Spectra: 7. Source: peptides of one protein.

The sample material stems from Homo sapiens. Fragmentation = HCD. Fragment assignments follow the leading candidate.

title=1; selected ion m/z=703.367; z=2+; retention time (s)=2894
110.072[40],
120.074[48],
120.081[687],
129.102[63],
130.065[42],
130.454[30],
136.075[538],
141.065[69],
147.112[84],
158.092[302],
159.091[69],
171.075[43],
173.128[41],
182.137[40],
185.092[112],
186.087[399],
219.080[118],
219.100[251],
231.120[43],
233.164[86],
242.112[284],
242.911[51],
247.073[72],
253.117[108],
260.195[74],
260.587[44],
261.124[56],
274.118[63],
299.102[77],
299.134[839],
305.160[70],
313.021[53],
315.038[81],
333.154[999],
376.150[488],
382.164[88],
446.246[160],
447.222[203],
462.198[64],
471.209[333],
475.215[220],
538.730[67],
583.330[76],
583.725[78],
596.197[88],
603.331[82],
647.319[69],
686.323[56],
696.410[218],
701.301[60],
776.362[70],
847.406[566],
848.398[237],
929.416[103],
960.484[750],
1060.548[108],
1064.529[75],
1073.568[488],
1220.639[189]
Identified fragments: 147.112 -> y1; 260.195 -> y2; 647.319 -> y5; 776.362 -> y6; 847.406 -> y7; 960.484 -> y8; 1073.568 -> y9; 1220.639 -> y10; 186.087 -> b2; 333.154 -> b3; 129.102 -> y1-H2O; 158.092 -> a2; 305.160 -> a3; 120.081 -> immonium F
Peptide candidates: {"NAFLIAEEEELK": "99%"}

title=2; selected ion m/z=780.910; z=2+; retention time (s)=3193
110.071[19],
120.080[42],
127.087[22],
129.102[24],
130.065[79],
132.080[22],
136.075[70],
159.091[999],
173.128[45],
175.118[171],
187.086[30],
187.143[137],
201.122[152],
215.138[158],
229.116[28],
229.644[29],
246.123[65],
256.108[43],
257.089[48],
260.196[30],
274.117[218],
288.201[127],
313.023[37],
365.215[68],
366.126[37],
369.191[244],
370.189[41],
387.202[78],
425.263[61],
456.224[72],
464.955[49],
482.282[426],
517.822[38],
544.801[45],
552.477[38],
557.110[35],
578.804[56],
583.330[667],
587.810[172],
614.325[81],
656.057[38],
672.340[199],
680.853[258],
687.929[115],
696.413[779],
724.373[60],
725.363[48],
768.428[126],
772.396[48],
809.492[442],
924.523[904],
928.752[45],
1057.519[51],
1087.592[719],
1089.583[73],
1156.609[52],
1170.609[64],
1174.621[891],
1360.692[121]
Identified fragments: 175.118 -> y1; 288.201 -> y2; 425.263 -> y3; 482.282 -> y4; 583.330 -> y5; 696.413 -> y6; 809.492 -> y7; 924.523 -> y8; 1087.592 -> y9; 1174.621 -> y10; 587.810 -> y10(2+); 1360.692 -> y11; 680.853 -> y11(2+); 724.373 -> y12(2+); 201.122 -> b2; 387.202 -> b3; 1156.609 -> y10-H2O; 578.804 -> y10-H2O(2+); 672.340 -> y11-NH3(2+); 369.191 -> b3-H2O; 456.224 -> b4-H2O; 173.128 -> a2; 772.396 -> precursor-NH3(2+); 187.143 -> internal-LT-CO; 215.138 -> internal-LT; 229.116 -> internal-DI; 246.123 -> internal-SW-CO; 256.108 -> internal-SW-H2O; 274.117 -> internal-SW; 366.126 -> internal-SYD; 110.071 -> immonium H; 136.075 -> immonium Y; 159.091 -> immonium W
Peptide candidates: {"LSWSYDILTGHIR": "99%"}

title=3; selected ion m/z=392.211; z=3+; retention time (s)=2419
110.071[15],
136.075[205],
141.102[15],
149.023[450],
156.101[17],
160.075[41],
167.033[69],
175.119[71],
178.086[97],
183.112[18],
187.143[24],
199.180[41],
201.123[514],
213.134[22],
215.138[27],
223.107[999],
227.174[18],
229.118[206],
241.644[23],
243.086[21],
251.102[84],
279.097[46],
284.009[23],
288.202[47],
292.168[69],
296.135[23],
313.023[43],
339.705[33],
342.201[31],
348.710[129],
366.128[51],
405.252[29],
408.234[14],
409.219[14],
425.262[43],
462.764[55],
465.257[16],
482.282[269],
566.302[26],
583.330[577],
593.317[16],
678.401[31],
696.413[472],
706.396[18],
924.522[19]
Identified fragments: 175.119 -> y1; 288.202 -> y2; 425.262 -> y3; 213.134 -> y3(2+); 482.282 -> y4; 241.644 -> y4(2+); 583.330 -> y5; 292.168 -> y5(2+); 696.413 -> y6; 348.710 -> y6(2+); 405.252 -> y7(2+); 924.522 -> y8; 462.764 -> y8(2+); 251.102 -> b2; 366.128 -> b3; 408.234 -> y3-NH3; 465.257 -> y4-NH3; 566.302 -> y5-NH3; 678.401 -> y6-H2O; 339.705 -> y6-H2O(2+); 223.107 -> a2; 187.143 -> internal-LT-CO; 199.180 -> internal-IL-CO; 201.123 -> internal-DI-CO; 215.138 -> internal-LT; 227.174 -> internal-IL; 229.118 -> internal-DI; 279.097 -> internal-YD; 296.135 -> internal-TGH; 342.201 -> internal-DIL; 409.219 -> internal-LTGH; 110.071 -> immonium H; 136.075 -> immonium Y
Peptide candidates: {"SYDILTGHIR": "99%"}

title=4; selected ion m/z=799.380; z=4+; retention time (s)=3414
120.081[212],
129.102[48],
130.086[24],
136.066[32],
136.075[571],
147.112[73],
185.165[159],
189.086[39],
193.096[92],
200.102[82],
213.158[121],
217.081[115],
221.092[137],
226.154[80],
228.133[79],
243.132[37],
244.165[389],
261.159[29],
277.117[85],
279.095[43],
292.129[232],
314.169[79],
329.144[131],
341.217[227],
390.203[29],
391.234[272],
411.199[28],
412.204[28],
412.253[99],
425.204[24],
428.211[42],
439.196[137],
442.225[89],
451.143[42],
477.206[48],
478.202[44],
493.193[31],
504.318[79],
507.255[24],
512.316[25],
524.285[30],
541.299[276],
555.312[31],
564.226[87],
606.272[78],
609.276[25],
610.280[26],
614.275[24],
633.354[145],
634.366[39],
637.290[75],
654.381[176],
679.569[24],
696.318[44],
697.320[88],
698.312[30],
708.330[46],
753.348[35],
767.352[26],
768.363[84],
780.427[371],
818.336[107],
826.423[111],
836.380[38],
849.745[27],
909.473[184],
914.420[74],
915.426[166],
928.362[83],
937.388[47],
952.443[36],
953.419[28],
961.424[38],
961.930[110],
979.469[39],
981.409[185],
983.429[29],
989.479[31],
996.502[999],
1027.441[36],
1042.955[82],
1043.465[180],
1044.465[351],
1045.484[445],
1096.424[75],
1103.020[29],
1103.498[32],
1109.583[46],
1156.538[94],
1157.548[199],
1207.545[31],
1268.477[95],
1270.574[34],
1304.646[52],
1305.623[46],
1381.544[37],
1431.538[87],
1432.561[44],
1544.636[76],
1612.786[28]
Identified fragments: 147.112 -> y1; 244.165 -> y2; 391.234 -> y3; 504.318 -> y4; 633.354 -> y5; 780.427 -> y6; 909.473 -> y7; 996.502 -> y8; 1109.583 -> y9; 1612.786 -> y13; 1103.498 -> y18(2+); 213.158 -> b2; 341.217 -> b3; 412.253 -> b4; 541.299 -> b5; 654.381 -> b6; 826.423 -> b8; 989.479 -> b9; 961.930 -> b17(2+); 1043.465 -> b18(2+); 129.102 -> y1-H2O; 130.086 -> y1-NH3; 226.154 -> y2-H2O; 979.469 -> y8-NH3; 953.419 -> b17-NH3(2+); 185.165 -> a2; 189.086 -> internal-SE-CO; 200.102 -> internal-QA; 217.081 -> internal-SE; 228.133 -> internal-VQ; 243.132 -> internal-EL; 261.159 -> internal-IF; 277.117 -> internal-EF; 279.095 -> internal-DY; 314.169 -> internal-AEL; 329.144 -> internal-QAE; 390.203 -> internal-FEI; 428.211 -> internal-VQAE; 442.225 -> internal-QAEL; 451.143 -> internal-GDYD; 478.202 -> internal-HPEN; 493.193 -> internal-SEFE; 120.081 -> immonium F; 136.075 -> immonium Y
Peptide candidates: {"IVQAELGDYDPDEHPENYISEFEIFPK": "90%"}

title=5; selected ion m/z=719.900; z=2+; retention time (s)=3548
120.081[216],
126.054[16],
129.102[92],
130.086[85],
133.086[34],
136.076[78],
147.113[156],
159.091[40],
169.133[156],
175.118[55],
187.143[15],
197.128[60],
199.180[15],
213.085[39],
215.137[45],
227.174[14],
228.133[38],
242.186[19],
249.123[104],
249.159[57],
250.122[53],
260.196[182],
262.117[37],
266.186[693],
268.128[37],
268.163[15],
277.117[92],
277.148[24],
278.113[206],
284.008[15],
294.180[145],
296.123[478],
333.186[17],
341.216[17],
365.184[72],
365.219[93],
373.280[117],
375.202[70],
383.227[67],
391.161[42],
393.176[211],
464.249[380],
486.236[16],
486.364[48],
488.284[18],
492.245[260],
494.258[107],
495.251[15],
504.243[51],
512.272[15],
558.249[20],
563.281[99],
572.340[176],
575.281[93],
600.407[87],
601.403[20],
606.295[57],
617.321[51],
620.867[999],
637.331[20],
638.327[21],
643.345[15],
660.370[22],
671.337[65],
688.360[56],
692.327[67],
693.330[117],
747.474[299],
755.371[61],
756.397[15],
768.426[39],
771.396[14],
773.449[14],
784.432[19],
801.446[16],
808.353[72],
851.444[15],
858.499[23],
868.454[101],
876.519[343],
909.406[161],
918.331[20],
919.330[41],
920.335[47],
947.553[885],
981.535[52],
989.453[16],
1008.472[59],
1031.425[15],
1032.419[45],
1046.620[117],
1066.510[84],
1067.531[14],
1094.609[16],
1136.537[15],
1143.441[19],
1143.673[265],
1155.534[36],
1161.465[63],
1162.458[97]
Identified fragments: 147.113 -> y1; 260.196 -> y2; 373.280 -> y3; 486.364 -> y4; 600.407 -> y5; 747.474 -> y6; 876.519 -> y7; 947.553 -> y8; 1046.620 -> y9; 1143.673 -> y10; 572.340 -> y10(2+); 620.867 -> y11(2+); 296.123 -> b3; 393.176 -> b4; 492.245 -> b5; 563.281 -> b6; 692.327 -> b7; 1066.510 -> b10; 129.102 -> y1-H2O; 130.086 -> y1-NH3; 242.186 -> y2-H2O; 858.499 -> y7-H2O; 278.113 -> b3-H2O; 268.128 -> a3; 365.184 -> a4; 464.249 -> a5; 169.133 -> internal-PV-CO; 197.128 -> internal-PV; 199.180 -> internal-LL-CO; 227.174 -> internal-LL; 228.133 -> internal-NL; 249.123 -> internal-EF-CO; 262.117 -> internal-FN; 268.163 -> internal-PVA; 277.117 -> internal-EF; 294.180 -> internal-PPV; 341.216 -> internal-NLL; 365.219 -> internal-PPVA; 375.202 -> internal-FNL; 391.161 -> internal-EFN; 488.284 -> internal-FNLL; 494.258 -> internal-PPVAE; 504.243 -> internal-EFNL; 120.081 -> immonium F
Peptide candidates: {"(-17.03)-QSPPVAEFNLLLK": "99%"}

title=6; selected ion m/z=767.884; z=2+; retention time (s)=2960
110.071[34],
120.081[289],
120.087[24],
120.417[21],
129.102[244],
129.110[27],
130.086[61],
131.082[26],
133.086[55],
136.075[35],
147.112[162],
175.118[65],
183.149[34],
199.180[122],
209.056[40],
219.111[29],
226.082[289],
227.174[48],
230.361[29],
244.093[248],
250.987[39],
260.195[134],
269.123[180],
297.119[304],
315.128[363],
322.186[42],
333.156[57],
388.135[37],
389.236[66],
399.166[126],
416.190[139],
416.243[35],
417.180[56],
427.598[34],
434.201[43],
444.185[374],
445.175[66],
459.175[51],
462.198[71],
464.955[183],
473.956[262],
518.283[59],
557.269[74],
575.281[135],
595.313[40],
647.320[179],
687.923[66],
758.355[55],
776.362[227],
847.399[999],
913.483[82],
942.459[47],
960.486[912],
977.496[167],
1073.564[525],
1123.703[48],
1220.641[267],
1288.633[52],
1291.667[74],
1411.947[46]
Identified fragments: 147.112 -> y1; 260.195 -> y2; 389.236 -> y3; 518.283 -> y4; 647.320 -> y5; 776.362 -> y6; 847.399 -> y7; 960.486 -> y8; 1073.564 -> y9; 1220.641 -> y10; 1291.667 -> y11; 244.093 -> b2; 315.128 -> b3; 462.198 -> b4; 575.281 -> b5; 129.102 -> y1-H2O; 130.086 -> y1-NH3; 758.355 -> y6-H2O; 942.459 -> y8-H2O; 226.082 -> b2-H2O; 297.119 -> b3-H2O; 444.185 -> b4-H2O; 445.175 -> b4-NH3; 557.269 -> b5-H2O; 434.201 -> a4; 199.180 -> internal-LI-CO; 219.111 -> internal-AF; 227.174 -> internal-LI; 333.156 -> internal-NAF; 388.135 -> internal-EEE; 120.081 -> immonium F
Peptide candidates: {"ENAFLIAEEEELK": "99%"}

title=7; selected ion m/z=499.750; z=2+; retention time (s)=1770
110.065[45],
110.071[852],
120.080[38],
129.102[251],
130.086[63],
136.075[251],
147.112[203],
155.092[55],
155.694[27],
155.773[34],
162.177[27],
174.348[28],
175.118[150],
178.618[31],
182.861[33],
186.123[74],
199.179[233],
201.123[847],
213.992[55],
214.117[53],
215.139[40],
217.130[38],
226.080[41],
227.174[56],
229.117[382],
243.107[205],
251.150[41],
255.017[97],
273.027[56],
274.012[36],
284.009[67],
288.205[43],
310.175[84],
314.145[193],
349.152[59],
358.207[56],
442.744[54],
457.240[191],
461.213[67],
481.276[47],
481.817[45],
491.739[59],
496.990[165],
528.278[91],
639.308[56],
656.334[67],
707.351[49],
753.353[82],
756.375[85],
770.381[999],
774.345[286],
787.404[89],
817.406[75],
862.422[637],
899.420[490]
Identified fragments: 147.112 -> y1; 310.175 -> y2; 457.240 -> y3; 528.278 -> y4; 656.334 -> y5; 770.381 -> y6; 899.420 -> y7; 229.117 -> b2; 129.102 -> y1-H2O; 130.086 -> y1-NH3; 639.308 -> y5-NH3; 753.353 -> y6-NH3; 201.123 -> a2; 243.107 -> internal-NQ; 314.145 -> internal-NQA; 461.213 -> internal-NQAF; 120.080 -> immonium F; 136.075 -> immonium Y
Peptide candidates: {"VENQAFYK": "99%"}

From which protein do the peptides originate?
FERM domain-containing protein 3 (FRMD3, A2A2Y4).

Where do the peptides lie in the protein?
IVQAELGDYDPDEHPENYISEFEIFPK (155-181), QSPPVAEFNLLLK (201-213), VENQAFYK (302-309), ENAFLIAEEEELK (490-502), NAFLIAEEEELK (491-502), LSWSYDILTGHIR (508-520), SYDILTGHIR (511-520).

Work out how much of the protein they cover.
Coverage: 74 of 597 residues, 12%.